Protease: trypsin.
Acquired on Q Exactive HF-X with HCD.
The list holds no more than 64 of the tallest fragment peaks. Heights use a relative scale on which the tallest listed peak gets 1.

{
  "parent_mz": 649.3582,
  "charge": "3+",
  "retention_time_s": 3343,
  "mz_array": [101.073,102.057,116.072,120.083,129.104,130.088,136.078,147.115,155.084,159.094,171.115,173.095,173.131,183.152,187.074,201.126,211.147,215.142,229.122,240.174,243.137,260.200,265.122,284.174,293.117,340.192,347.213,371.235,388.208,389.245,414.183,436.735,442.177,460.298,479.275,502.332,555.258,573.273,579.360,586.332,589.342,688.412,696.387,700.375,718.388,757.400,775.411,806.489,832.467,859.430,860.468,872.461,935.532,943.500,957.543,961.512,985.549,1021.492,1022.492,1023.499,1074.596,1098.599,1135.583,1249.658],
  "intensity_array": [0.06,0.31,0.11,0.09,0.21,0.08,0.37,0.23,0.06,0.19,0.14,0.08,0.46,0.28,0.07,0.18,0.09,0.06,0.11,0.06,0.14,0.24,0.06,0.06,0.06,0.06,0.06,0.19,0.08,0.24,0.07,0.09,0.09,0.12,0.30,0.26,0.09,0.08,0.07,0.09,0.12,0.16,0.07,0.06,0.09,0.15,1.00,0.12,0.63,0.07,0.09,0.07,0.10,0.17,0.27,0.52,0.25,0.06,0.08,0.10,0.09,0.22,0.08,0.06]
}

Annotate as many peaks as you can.
mz,ion
147.115,y(1)
260.200,y(2)
389.245,y(3)
502.332,y(4)
688.412,y(5)
832.467,y(7)
961.512,y(8)
1074.596,y(9)
586.332,y(10)++
347.213,b(3)
460.298,b(4)
589.342,b(5)
718.388,b(6)
775.411,b(7)
388.208,b(7)++
872.461,b(8)
436.735,b(8)++
985.549,b(9)
129.104,y(1)-H2O
130.088,y(1)-NH3
371.235,y(3)-H2O
943.500,y(8)-H2O
700.375,b(6)-H2O
757.400,b(7)-H2O
155.084,int GP
183.152,int PI-CO
187.074,int EG
211.147,int PI
215.142,int LE-CO
243.137,int LE
340.192,int PIE
102.057,Imm-E
120.083,Imm-F
159.094,Imm-W

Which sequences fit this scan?
KAFLEEGPIEGSWIELK
ID confidence: high, 99%
Probably co-isolated: SIYENITFALK (2+), giving b(2) 201.126, y(5) 579.360, y(7) 806.489, y(8) 935.532, y(9) 1098.599